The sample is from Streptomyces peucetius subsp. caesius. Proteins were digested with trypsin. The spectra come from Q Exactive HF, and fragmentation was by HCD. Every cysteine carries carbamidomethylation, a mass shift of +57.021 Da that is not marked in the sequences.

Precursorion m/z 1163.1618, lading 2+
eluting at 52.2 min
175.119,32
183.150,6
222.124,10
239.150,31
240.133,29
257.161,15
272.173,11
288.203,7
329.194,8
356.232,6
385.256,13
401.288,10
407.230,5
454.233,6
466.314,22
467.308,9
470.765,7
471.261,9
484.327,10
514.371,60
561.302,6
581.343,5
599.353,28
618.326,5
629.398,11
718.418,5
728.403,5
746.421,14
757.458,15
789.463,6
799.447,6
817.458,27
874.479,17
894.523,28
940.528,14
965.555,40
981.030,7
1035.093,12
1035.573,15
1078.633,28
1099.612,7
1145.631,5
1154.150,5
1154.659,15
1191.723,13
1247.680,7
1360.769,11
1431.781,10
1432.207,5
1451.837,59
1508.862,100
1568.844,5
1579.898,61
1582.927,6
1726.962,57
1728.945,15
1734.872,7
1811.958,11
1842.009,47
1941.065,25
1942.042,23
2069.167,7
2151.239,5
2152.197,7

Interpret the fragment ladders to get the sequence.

The neutral mass of the precursor (m/z 1163.1618, 2+) is 2324.309 Da.

The y series is read from the C-terminus and starts from water plus a proton (19.018):
y1 175.119: +156.101 = R
y2 288.203: +113.084 = L/I
y3 401.288: +113.085 = L/I
y4 514.371: +113.083 = L/I
y5 629.398: +115.027 = D
y6 757.458: +128.060 = Q
y7 894.523: +137.065 = H
y8 965.555: +71.032 = A
y9 1078.633: +113.078 = L/I
y10 1191.723: +113.090 = L/I
y12 1451.837: +260.114 = possibly L/I + M(+15.99), or P + Y (order not shown)
y13 1508.862: +57.025 = G
y14 1579.898: +71.036 = A
y15 1726.962: +147.064 = F
y17 1941.065: +214.103 = possibly D + V (order not shown)
y18 2069.167: +128.102 = K
Taking the last y ion from MH+ leaves 256.15 = possibly K + Q (order not shown)

b series from the N-terminal end, starting value H+ (1.007):
b2 257.161: +256.154 = possibly K + Q (order not shown)
b3 385.256: +128.095 = K
b4 484.327: +99.071 = V
b5 599.353: +115.026 = D
b6 746.421: +147.068 = F
b7 817.458: +71.037 = A
b8 874.479: +57.021 = G
b? 1247.680: +373.201 = a gap (residues unknown)
b? 1360.769: +113.089 = L/I
b? 1811.958: +451.189 = a gap (residues unknown)

Together the steps give <gap 256.154>KVDFAG<gap 260.114>LLAHQDLLLR, with each open stretch written as its mass. L = Leu or Ile.

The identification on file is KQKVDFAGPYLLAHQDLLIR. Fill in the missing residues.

256.154: KQ, 256.154 by calculation
260.114: PY, 260.116 by calculation
The peptide's calculated mass is 2324.300 Da.

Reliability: confident
Explained peaks: [(1508.86, "y13"), (1579.90, "y14"), (514.37, "y4"), (1451.84, "y12"), (1726.96, "y15"), (1842.01, "y16"), (965.56, "y8"), (175.12, "y1"), (239.15, "b2-H2O"), (240.13, "b2-NH3"), (894.52, "y7"), (599.35, "b5"), (1078.63, "y9"), (817.46, "b7"), (1941.07, "y17"), (466.31, "b4-H2O"), (874.48, "b8"), (257.16, "b2"), (757.46, "y6"), (746.42, "b6"), (385.26, "b3"), (1191.72, "y10"), (1360.77, "b12"), (1811.96, "b16"), (629.40, "y5"), (484.33, "b4"), (401.29, "y3"), (288.20, "y2"), (1247.68, "b11"), (2069.17, "y18"), (356.23, "int QKV"), (789.46, "a7"), (799.45, "b7-H2O"), (1154.15, "prec-H2O++"), (581.34, "b5-H2O"), (728.40, "b6-H2O")]